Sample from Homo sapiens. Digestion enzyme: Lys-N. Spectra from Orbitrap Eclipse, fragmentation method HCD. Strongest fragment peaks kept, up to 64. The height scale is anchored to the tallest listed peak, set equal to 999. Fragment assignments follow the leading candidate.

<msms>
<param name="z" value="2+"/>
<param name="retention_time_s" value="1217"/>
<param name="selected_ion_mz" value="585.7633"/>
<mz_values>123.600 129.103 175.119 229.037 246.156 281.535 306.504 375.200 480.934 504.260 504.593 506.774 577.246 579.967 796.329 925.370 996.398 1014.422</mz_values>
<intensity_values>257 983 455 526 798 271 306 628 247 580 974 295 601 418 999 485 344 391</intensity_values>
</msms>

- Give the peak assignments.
  796.329  b6
246.156  y2
375.200  y3
577.246  prec-NH3++
925.370  b7
175.119  y1
1014.422  y8
996.398  b8

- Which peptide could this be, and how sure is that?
  1) RMYTEDEAR, probability 0.99

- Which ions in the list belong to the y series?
  y1, y2, y3 and y8.